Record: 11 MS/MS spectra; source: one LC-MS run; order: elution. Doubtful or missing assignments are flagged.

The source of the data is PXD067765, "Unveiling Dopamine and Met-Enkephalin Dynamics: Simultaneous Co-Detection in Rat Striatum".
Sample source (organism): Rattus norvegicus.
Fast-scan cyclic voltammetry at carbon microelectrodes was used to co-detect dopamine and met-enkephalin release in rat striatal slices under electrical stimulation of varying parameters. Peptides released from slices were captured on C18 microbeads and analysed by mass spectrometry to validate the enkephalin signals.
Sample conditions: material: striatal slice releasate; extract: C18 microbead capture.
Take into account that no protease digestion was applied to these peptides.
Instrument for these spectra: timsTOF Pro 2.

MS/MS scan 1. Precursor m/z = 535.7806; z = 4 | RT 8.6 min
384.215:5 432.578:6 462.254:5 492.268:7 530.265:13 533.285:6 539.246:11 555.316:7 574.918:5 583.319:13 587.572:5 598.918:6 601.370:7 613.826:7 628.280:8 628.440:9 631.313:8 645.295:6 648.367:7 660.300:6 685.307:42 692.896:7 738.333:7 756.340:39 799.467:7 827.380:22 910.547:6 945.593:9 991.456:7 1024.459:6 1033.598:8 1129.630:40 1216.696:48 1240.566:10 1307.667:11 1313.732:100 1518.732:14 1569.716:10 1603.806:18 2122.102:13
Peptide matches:
1) SPKAEDGAAPSPSSETPKKKK: 90%
Chemical formula: C91H154N26O33; Theoretical neutral mass: 2139.1172 Da; Precursor error: -11.1 ppm; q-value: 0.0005; Protein match: Myristoylated alanine-rich C-kinase substrate (Marcks, P30009)
Labelled peaks:
  384.215 b4
  462.254 y13³⁺
  628.280 b6
  628.440 y5
  648.367 y12-H2O²⁺
  685.307 b7
  692.896 y13²⁺
  738.333 b8-H2O
  756.340 b8
  827.380 b9
  945.593 y8
  1129.630 y10
  1216.696 y11
  1313.732 y12

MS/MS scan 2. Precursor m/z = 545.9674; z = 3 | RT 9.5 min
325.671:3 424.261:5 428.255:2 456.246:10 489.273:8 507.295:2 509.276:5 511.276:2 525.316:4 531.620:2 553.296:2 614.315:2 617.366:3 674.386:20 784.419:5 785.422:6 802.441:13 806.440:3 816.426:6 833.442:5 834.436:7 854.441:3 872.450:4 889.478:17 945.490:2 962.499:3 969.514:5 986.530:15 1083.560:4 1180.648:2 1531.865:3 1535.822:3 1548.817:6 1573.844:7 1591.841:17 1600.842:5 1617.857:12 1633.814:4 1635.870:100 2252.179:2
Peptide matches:
1) TPRTPPPSQGKGRGLS: 99%
Chemical formula: C69H118N24O22; Theoretical neutral mass: 1634.8853 Da; Precursor error: -3.0 ppm; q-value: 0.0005; Protein match: Myelin basic protein (Mbp, P02688)
Labelled peaks:
  428.255 a4
  456.246 b4
  489.273 y5
  525.316 a5
  553.296 b5
  617.366 y6
  674.386 y7
  784.419 y8-H2O
  785.422 y8-NH3
  802.441 y8
  806.440 a8
  816.426 b8-H2O
  834.436 b8
  872.450 y9-NH3
  889.478 y9
  945.490 b9-NH3
  962.499 b9
  969.514 y10-NH3
  986.530 y10
  1083.560 y11
  1180.648 y12
  1635.870 prec

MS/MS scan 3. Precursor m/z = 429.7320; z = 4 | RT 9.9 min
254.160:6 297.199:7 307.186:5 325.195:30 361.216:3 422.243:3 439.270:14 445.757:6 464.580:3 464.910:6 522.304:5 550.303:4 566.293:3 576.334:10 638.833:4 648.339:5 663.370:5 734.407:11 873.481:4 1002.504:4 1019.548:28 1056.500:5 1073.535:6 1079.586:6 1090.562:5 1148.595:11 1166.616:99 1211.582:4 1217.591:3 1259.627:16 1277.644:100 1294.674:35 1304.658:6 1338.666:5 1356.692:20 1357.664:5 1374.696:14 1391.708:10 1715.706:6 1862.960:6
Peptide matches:
1) RPAPQFERASSKRVS: 99%
Chemical formula: C73H122N26O22; Theoretical neutral mass: 1714.9227 Da; Precursor error: -13.8 ppm; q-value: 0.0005; Protein match: Erythrocyte membrane protein band 4.1-like 2 (Epb41l2, A0A0G2K162)
Labelled peaks:
  254.160 b2
  297.199 a3
  307.186 b3-H2O
  325.195 b3
  361.216 y3
  422.243 b4
  445.757 y8²⁺
  464.580 y12³⁺
  464.910 y12³⁺ iso1
  522.304 a5
  550.303 b5
  576.334 y5
  638.833 y11-H2O²⁺
  663.370 y6
  734.407 y7
  873.481 y8-NH3
  1019.548 y9
  1148.595 y10-H2O
  1166.616 y10
  1277.644 y11-NH3
  1294.674 y11
  1338.666 b12-NH3
  1374.696 y12-NH3

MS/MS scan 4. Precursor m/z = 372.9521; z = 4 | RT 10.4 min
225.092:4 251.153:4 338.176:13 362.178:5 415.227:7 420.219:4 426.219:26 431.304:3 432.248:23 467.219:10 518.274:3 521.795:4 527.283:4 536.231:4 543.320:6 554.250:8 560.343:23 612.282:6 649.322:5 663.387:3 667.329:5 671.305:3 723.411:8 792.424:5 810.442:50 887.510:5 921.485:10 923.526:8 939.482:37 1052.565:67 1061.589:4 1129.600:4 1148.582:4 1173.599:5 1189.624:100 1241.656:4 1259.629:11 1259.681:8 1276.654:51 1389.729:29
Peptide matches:
1) VLSHLESYKKRE: 99%
Chemical formula: C66H109N19O20; Theoretical neutral mass: 1487.8096 Da; Precursor error: -20.3 ppm; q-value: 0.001; Protein match: Cytochrome c oxidase subunit 8A, mitochondrial (Cox8a, P80433)
Labelled peaks:
  225.092 int SH
  251.153 int HL
  338.176 int LSH
  415.227 y3-NH3
  426.219 y10³⁺
  432.248 y3
  467.219 int SHLE
  518.274 y8-NH3²⁺
  543.320 y4-NH3
  560.343 y4
  723.411 y5
  792.424 y6-H2O
  810.442 y6
  921.485 y7-H2O
  939.482 y7
  1052.565 y8
  1189.624 y9
  1259.629 y10-NH3
  1276.654 y10
  1389.729 y11

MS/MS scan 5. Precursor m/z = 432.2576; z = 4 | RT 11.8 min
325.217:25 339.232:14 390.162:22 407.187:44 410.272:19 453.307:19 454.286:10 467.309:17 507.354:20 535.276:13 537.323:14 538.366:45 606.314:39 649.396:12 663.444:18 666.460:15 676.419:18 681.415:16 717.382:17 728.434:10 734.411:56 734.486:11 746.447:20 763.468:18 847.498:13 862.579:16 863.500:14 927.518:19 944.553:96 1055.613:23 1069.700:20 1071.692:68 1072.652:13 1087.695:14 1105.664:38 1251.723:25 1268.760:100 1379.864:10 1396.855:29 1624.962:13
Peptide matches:
1) TDIKPVKPIKAKPQY: 99%
Chemical formula: C81H136N20O21; Theoretical neutral mass: 1725.0189 Da; Precursor error: -10.2 ppm; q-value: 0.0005; Protein match: Microtubule-associated protein 6 (Map6, Q63560)
Labelled peaks:
  325.217 int KPV
  339.232 int IKP
  390.162 y3-NH3
  407.187 y3
  410.272 int PIKA
  453.307 int KPVK
  535.276 y4
  538.366 int PIKAK
  606.314 y5
  663.444 int PVKPIK
  717.382 y6-NH3
  734.411 y6
  847.498 y7
  863.500 prec²⁺
  927.518 y8-NH3
  944.553 y8
  1055.613 y9-NH3
  1072.652 y9
  1251.723 y11-NH3
  1268.760 y11
  1396.855 y12
  1624.962 y14

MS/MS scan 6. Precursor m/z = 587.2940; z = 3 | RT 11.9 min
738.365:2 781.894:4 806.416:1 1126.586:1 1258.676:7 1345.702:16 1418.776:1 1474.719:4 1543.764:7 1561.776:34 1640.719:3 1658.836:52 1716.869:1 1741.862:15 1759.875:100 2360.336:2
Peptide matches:
1) TPSESPRAQATSRLSTA: 90%
Chemical formula: C71H122N24O28; Theoretical neutral mass: 1758.8860 Da; Precursor error: -14.7 ppm; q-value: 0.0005; Protein match: Gephyrin (Gphn, Q03555)
Labelled peaks:
  806.416 y8
  1258.676 y12
  1345.702 y13
  1474.719 y14
  1543.764 y15-H2O
  1561.776 y15
  1658.836 y16
  1759.875 prec

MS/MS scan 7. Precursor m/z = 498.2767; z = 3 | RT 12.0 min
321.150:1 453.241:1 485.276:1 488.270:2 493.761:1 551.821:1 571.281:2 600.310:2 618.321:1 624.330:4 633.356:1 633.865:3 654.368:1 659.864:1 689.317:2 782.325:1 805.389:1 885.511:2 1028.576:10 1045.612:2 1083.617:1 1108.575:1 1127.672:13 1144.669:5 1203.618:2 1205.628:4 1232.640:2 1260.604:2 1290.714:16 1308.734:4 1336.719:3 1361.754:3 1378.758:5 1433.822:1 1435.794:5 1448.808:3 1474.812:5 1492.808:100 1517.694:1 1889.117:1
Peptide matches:
1) GGAYVTRSSAVRLR: 99%
Chemical formula: C63H109N23O19; Theoretical neutral mass: 1491.8270 Da; Precursor error: -12.5 ppm; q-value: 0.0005; Protein match: Vimentin (Vim, P31000)
Labelled peaks:
  654.368 y11²⁺
  659.864 b13²⁺
  1028.576 y9-NH3
  1045.612 y9
  1127.672 y10-NH3
  1144.669 y10
  1205.628 b12
  1290.714 y11-NH3
  1361.754 y12-NH3
  1378.758 y12
  1435.794 y13
  1492.808 prec

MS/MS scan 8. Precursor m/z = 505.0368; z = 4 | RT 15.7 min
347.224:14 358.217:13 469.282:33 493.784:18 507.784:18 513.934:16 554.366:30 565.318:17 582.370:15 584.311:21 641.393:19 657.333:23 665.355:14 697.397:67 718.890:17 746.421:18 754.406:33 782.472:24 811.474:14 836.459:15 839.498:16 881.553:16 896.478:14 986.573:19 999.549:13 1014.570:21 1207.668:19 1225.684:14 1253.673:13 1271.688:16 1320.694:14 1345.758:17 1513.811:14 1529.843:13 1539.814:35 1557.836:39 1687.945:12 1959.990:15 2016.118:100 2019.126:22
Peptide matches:
1) SRPKLDLGFKEGQTIKLS: 90%
Chemical formula: C90H153N25O27; Theoretical neutral mass: 2016.1368 Da; Precursor error: -9.2 ppm; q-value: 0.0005; Protein match: Adaptin ear-binding coat-associated protein 1 (Necap1, P69682)
Labelled peaks:
  347.224 y3
  469.282 b4
  493.784 y9-NH3²⁺
  507.784 b9²⁺
  554.366 a5
  582.370 b5
  697.397 b6
  746.421 y7
  986.573 y9-NH3
  1014.570 b9
  1207.668 y11
  1253.673 b11-H2O
  1271.688 b11
  1529.843 a14
  1539.814 b14-H2O
  1557.836 b14

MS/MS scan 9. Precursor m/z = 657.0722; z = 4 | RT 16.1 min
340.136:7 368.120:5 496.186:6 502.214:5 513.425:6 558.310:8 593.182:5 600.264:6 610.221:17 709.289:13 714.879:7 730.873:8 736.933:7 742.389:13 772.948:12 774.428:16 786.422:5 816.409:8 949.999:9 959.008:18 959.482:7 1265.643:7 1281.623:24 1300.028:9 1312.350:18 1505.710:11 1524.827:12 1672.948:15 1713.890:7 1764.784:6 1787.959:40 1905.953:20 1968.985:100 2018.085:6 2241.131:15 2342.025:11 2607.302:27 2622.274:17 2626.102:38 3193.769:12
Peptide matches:
1) M[Oxidation]GYQNVEDEAETKKVLGLQDTIK: 90%
Chemical formula: C112H185N29O41S; Theoretical neutral mass: 2624.3003 Da; Precursor error: -15.5 ppm; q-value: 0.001; Protein match: Paralemmin-1 (Palm, Q920Q0)
Labelled peaks:
  340.136 a3
  368.120 b3
  496.186 b4
  558.310 y15³⁺
  593.182 b5-NH3
  610.221 b5
  709.289 b6
  736.933 y13²⁺
  774.428 y7
  949.999 y17-H2O²⁺
  959.008 y17²⁺
  1672.948 y15
  1787.959 y16
  2241.131 y20-NH3

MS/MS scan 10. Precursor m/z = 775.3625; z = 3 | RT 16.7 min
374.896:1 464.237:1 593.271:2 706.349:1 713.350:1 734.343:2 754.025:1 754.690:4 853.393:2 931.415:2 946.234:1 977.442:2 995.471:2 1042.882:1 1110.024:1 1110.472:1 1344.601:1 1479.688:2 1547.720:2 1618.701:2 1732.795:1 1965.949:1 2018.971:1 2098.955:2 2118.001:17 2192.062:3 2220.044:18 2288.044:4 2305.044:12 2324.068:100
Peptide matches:
1) [Acetyl]-AKEGVEKAEETEQM[Oxidation]IEKETS: 90%
Chemical formula: C95H158N24O41S; Theoretical neutral mass: 2323.0737 Da; Precursor error: -3.5 ppm; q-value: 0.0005; Protein match: Vesicle amine transport 1-like (Vat1l, M0R3N4)
Labelled peaks:
  464.237 y4
  593.271 y5
  706.349 y6
  754.025 prec-CH4SO³⁺
  853.393 y7
  977.442 y17²⁺
  1110.024 b19²⁺
  1110.472 y9
  1618.701 b14
  2118.001 b18
  2324.068 prec

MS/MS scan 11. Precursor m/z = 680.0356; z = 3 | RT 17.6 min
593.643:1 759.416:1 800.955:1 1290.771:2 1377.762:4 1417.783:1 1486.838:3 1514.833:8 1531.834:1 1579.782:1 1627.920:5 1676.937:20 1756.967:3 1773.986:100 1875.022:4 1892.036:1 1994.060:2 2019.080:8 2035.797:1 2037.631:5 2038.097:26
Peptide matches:
1) YTPPSLKAVQRIAESHLQ: 60%
Labelled peaks:
  1676.937 y15
  1756.967 y16-NH3
  1773.986 y16
  1875.022 y17
  1892.036 b17
  2038.097 prec